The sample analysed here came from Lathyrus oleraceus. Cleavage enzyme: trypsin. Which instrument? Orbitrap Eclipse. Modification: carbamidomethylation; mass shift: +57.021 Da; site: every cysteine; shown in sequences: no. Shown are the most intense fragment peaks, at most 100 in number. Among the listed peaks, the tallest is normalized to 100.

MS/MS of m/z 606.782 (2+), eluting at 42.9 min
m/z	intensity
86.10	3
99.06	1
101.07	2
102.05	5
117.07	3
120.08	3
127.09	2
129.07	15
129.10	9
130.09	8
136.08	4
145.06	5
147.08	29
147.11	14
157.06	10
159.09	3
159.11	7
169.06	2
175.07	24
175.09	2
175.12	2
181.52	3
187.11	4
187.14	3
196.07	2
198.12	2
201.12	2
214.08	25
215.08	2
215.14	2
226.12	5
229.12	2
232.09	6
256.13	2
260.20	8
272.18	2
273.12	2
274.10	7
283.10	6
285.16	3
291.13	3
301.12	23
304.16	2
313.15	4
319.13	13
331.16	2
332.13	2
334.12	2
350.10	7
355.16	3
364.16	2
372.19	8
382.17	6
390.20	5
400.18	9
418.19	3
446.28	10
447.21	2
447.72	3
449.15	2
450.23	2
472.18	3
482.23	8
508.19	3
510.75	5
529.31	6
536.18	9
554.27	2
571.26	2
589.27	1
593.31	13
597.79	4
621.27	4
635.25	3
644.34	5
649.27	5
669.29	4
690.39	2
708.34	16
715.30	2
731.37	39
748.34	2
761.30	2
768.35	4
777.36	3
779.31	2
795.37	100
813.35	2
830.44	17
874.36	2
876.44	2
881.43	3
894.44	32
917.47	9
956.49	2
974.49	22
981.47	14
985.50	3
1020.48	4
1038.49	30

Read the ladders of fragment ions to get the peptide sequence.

The precursor's neutral mass is 1211.549 Da, given m/z 606.782 and charge 2+.

y ladder, starting at 19.018 for water plus a proton, read from the C-terminus:
y1 147.11: +128.09 = K
y2 260.20: +113.09 = L/I
y3 446.28: +186.08 = W
y4 593.31: +147.03 = M(+15.99)
y5 708.34: +115.03 = D
y6 795.37: +87.03 = S
y7 894.44: +99.07 = V
y8 981.47: +87.03 = S
y9 1038.49: +57.02 = G
Spacing between the final y ion and MH+: 174.07 = possibly S + S

b series, read from the N-terminus, starting from a proton (1.007):
b2 175.07: +174.06 = possibly S + S
b3 232.09: +57.02 = G
b4 319.13: +87.04 = S
b5 418.19: +99.06 = V

That gives [174.06]GSVSDM(+15.99)WLK; these steps do not settle the rest. Each L may be isoleucine.

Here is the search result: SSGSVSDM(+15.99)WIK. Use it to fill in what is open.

SS weighs 174.064, for the gap of 174.06.
Peptide mass: 1211.549 Da (calculated).

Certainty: 0.99
Peaks accounted for: {"795.37": "y6", "731.37": "y6-64", "894.44": "y7", "1038.49": "y9", "147.08": "a2", "214.08": "b3-18", "175.07": "b2", "301.12": "b4-18", "974.49": "y9-64", "830.44": "y7-64", "708.34": "y5", "147.11": "y1", "981.47": "y8", "593.31": "y4", "319.13": "b4", "157.06": "b2-18", "446.28": "y3", "536.18": "internal-SDM(+15.99)W", "917.47": "y8-64", "129.10": "y1-18", "400.18": "b5-18", "130.09": "y1-17", "482.23": "y8-18^2+", "260.20": "y2", "159.11": "internal-SV-28", "350.10": "internal-SDM(+15.99)", "232.09": "b3", "529.31": "y4-64", "510.75": "y9-18^2+", "145.06": "internal-SG", "644.34": "y5-64", "390.20": "a5", "1020.48": "y9-18", "187.11": "internal-SV", "291.13": "a4", "447.72": "y7^2+", "86.10": "imm. L/I", "159.09": "imm. W", "777.36": "y6-18", "418.19": "b5", "117.07": "internal-SG-28", "554.27": "y10-18^2+", "876.44": "y7-18", "447.21": "internal-M(+15.99)WI", "331.16": "internal-SGSV", "334.12": "internal-M(+15.99)W"}